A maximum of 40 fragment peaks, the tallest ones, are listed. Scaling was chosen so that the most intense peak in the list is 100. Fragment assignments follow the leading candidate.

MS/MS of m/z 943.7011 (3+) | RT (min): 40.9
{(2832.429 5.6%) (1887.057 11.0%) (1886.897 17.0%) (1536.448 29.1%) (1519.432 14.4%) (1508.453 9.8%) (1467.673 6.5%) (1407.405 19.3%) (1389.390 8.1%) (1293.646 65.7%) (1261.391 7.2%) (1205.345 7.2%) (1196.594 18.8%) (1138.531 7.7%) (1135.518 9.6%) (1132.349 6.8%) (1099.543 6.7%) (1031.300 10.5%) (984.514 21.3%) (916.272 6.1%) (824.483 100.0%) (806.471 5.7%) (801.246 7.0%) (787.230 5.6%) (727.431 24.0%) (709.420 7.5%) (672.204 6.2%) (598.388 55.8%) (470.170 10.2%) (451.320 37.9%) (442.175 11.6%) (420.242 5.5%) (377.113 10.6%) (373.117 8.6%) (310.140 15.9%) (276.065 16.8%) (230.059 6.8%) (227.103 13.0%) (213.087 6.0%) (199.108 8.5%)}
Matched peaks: 199.108 int(EP-CO), 213.087 int(PD), 227.103 int(EP), 276.065 b2, 310.140 int(PPD), 373.117 int(PDC(cam)), 377.113 b3, 451.320 y1, 470.170 int(PPDC(cam)), 598.388 y2, 709.420 y3-H2O, 727.431 y3, 806.471 y4-H2O, 824.483 y4, 984.514 y5, 1099.543 y6, 1196.594 y7, 1205.345 b10, 1293.646 y8, 1389.390 b12-H2O, 1407.405 b12, 1508.453 a13, 1536.448 b13
Suggested sequence: C(cam)DTEDDC(cam)GDHSDEPPDC(cam)PEFK(tmtpro)
Match confidence: 99%
Modifications: carbamidomethylation on C1, carbamidomethylation on C7, carbamidomethylation on C17 and a TMTpro tag on K21 | Monoisotopic mass: 2828.0808 Da | Explained intensity: 78% | Cleavages seen: 12 of 20 | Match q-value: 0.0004 | Neutral mass: 2828.081 Da | Order not fixed by the main ion series: C1-D2, E4-H10, S11-D12

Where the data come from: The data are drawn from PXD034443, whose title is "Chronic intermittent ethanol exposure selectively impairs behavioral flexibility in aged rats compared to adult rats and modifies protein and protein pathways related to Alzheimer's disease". The sample was obtained from Rattus norvegicus. Recorded for this sample: material: hippocampus; time: young adult (8 weeks old at start); tmt mix: ethanol gavage and water gavage rats; fraction: 19. Peptides were generated by digestion with trypsin. MS used: Q Exactive HF.